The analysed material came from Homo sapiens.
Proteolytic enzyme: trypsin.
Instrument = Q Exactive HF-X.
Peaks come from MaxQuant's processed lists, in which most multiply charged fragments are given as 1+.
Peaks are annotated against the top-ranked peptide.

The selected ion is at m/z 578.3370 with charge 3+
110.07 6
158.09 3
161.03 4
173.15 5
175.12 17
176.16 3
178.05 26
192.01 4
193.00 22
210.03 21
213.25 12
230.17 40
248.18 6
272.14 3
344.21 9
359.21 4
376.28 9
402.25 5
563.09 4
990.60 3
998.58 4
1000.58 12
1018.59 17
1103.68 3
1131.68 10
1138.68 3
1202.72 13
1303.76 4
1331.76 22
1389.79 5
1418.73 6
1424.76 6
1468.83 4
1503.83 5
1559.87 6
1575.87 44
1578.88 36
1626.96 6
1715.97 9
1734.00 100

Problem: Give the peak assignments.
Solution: 175.12 is y1 +R, 402.25 is y3 +LN, 1389.79 is y10, 344.21 is b1 +[+229.1629]-N, 1018.59 is b5, 1131.68 is b6 +I, 1202.72 is b7 +A, 1331.76 is b8 +E, 158.09 is y1-17, 272.14 is y2-17, 1000.58 is b5-18, 990.60 is a5, 1103.68 is a6, 1303.76 is a8, 230.17 is intact tag

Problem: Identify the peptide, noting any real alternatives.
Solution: [+229.1629]-NTK[+229.1629]SEIAELNR
Confidence in the match: confident, 99%

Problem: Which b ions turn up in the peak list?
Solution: b1, b5, b6, b7 and b8.